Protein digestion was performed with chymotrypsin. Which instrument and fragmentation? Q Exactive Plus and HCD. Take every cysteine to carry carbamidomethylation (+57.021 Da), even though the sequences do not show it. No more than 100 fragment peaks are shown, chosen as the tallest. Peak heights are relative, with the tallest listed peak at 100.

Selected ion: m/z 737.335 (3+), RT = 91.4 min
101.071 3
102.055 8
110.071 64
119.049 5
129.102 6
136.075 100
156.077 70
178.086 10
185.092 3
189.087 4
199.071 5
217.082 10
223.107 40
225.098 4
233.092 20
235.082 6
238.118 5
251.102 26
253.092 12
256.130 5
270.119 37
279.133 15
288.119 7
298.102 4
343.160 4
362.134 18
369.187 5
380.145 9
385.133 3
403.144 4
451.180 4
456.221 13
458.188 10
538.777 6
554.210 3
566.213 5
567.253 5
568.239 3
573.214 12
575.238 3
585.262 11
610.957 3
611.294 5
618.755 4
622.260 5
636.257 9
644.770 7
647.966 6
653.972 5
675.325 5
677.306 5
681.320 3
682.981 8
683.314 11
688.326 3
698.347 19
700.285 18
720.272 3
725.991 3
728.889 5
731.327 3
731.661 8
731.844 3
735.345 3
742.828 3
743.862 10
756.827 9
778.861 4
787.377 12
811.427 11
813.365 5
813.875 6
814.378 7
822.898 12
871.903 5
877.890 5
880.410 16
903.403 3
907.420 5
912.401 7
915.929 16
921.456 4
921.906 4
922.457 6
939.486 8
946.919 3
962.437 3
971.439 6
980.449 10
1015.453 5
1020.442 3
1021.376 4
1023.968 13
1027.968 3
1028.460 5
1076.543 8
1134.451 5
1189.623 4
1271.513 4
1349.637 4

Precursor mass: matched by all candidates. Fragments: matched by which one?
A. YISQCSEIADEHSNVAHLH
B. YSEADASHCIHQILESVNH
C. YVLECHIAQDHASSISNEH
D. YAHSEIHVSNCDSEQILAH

B, YSEADASHCIHQILESVNH. Number of matched b and y ions: 4 for A, 32 for B, 3 for C and 3 for D.

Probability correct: 0.99
Identified fragments:
101.071	immonium Q
102.055	immonium E
110.071	immonium H
136.075	immonium Y
156.077	y1
189.087	int(SE-CO)
199.071	int(SE-H2O)
217.082	int(SE)
223.107	a2
225.098	int(SH)
233.092	b2-H2O
251.102	b2
253.092	y2-NH3
270.119	y2
288.119	int(SEA)
362.134	b3-H2O
369.187	y3
380.145	b3
403.144	int(SEAD)
451.180	b4
456.221	y4
538.777	y9^2
566.213	b5
567.253	y5-H2O
568.239	y5-NH3
585.262	y5
610.957	y16^3
611.294	y16^3 13C
636.257	b11^2
653.972	y17^3
675.325	y11^2
681.320	y6-NH3
682.981	y18^3
683.314	y18^3 13C
698.347	y6
700.285	b12^2
731.327	precursor-H2O^3
731.661	precursor-NH3^3
735.345	y12-NH3^2
743.862	y12^2
756.827	b13^2
778.861	y13-NH3^2
787.377	y13^2
811.427	y7
813.365	b14^2
814.378	y14-NH3^2
822.898	y14^2
871.903	y15-NH3^2
877.890	b15^2
880.410	y15^2
907.420	y16-NH3^2
912.401	b16-H2O^2
915.929	y16^2
922.457	y8-NH3
939.486	y8
962.437	b17-NH3^2
971.439	y17-H2O^2
980.449	y17^2
1015.453	y18-NH3^2
1021.376	b9
1023.968	y18^2
1027.968	b18^2
1028.460	b18^2 13C
1076.543	y9
1134.451	b10
1189.623	y10
1271.513	b11